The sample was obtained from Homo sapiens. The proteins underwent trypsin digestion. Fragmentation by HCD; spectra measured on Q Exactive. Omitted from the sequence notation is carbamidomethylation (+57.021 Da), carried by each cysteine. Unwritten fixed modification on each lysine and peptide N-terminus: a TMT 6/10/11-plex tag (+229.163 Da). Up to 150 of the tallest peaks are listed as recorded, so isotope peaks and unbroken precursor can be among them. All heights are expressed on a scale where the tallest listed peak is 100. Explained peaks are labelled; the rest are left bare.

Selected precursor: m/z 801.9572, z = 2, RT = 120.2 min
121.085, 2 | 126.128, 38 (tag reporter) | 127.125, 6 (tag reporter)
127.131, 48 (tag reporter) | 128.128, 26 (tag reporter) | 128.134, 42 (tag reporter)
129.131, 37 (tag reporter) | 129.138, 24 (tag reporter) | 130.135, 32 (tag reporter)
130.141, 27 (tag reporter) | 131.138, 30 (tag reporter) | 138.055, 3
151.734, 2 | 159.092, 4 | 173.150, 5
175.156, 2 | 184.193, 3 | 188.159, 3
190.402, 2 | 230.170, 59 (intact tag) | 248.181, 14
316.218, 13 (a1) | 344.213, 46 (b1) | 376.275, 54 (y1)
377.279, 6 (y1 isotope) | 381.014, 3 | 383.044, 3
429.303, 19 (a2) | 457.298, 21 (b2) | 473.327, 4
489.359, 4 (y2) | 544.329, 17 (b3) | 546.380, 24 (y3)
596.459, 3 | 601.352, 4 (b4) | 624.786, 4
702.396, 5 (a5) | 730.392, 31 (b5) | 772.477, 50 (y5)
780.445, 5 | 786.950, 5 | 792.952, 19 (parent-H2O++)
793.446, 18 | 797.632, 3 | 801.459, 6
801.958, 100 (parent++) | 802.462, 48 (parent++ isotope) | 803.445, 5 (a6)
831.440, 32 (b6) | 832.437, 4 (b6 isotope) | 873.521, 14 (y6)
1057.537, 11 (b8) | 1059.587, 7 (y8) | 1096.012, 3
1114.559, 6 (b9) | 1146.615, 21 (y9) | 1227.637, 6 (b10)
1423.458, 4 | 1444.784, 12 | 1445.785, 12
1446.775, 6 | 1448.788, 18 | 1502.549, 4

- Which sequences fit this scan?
  NISGETPEGIK [confident, 99%]

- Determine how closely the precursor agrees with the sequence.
  Theory gives m/z 801.9588; the error is then -2.0 ppm.